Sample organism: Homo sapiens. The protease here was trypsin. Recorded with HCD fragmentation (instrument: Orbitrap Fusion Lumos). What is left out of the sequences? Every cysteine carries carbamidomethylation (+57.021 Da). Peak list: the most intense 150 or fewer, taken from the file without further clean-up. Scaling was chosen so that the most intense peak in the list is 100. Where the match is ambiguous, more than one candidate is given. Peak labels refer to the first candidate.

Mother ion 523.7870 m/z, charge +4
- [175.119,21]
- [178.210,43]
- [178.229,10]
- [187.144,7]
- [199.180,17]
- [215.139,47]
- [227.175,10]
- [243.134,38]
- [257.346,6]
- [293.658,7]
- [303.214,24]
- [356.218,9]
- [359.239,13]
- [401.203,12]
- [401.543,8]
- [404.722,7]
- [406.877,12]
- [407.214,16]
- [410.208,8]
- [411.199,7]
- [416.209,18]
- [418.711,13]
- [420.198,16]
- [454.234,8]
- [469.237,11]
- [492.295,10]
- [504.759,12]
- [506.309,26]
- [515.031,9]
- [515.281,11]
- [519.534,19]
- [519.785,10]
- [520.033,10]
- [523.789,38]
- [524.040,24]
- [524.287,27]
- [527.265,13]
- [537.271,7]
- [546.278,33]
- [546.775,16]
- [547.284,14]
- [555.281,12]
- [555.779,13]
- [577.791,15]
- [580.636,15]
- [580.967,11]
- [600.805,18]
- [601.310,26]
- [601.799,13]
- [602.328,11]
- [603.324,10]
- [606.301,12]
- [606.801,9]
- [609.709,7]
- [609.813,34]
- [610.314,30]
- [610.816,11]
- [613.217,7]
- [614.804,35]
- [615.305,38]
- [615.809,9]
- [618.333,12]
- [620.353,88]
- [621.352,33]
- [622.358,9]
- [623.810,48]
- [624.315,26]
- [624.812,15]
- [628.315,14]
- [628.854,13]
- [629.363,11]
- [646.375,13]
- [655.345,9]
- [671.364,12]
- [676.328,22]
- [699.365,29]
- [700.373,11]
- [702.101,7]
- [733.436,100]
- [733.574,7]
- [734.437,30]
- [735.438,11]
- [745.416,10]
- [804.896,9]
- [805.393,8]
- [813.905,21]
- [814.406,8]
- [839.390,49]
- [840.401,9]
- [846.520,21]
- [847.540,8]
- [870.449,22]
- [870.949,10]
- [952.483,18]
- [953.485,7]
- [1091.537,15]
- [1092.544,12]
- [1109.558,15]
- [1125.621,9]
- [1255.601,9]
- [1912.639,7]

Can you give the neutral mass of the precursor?
Evaluating 4 × (m/z − 1.00728) gives 2091.119 Da.

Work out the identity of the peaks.
- 175.119: y1
- 359.239: y3
- 506.309: y4
- 620.353: y5
- 733.436: y6
- 846.520: y7
- 492.295: y8 2+
- 628.854: y11 2+
- 699.365: b6
- 418.711: b7 2+
- 469.237: b8 2+
- 504.759: b9 2+
- 1109.558: b10
- 555.281: b10 2+
- 623.810: b11 2+
- 416.209: b11 3+
- 745.416: y13-H2O 2+
- 1091.537: b10-H2O
- 546.278: b10-H2O 2+
- 614.804: b11-H2O 2+
- 615.305: b11-NH3 2+
- 671.364: a6
- 519.534: parent-NH3 4+
- 523.789: parent 4+
- 199.180: internal IL-CO
- 227.175: internal IL
- 411.199: internal HTAT
- 519.785: parent-NH3 4+ isotope
- 520.033: parent-NH3 4+ 2nd isotope
- 524.040: parent 4+ isotope
- 524.287: parent 4+ 2nd isotope
- 546.775: b10-H2O 2+ isotope
- 555.779: b10 2+ isotope
- 615.809: b11-NH3 2+ isotope
- 621.352: y5 isotope
- 622.358: y5 2nd isotope
- 624.315: b11 2+ isotope
- 624.812: b11 2+ 2nd isotope
- 700.373: b6 isotope
- 734.437: y6 isotope
- 735.438: y6 2nd isotope
- 1092.544: b10-H2O isotope

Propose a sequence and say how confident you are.
RPIMSNHTATHILNFALR [99%]

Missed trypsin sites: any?
No.